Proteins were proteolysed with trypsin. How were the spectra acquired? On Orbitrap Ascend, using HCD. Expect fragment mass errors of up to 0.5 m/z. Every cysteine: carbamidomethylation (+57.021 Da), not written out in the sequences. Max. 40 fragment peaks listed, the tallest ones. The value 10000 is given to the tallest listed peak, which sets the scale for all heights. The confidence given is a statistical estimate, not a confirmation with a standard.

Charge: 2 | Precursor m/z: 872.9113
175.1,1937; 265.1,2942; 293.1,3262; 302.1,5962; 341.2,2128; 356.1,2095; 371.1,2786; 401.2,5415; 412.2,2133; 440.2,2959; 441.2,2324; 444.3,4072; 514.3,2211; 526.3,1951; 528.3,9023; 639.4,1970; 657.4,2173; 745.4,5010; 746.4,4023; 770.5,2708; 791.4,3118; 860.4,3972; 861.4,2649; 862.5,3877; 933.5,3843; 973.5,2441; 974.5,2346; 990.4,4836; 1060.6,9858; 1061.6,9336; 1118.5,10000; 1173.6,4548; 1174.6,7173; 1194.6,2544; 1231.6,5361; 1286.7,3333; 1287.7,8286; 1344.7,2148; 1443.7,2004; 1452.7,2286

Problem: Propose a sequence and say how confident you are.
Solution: YEEENFYLEPYLK(+8)
Estimated confidence: 0.99

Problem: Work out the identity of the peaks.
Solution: 265.1 is a2; 293.1 is b2; 528.3 is y4; 639.4 is y5-H2O; 657.4 is y5; 770.5 is y6; 791.4 is y12++; 933.5 is y7; 1194.6 is y9; 1452.7 is y11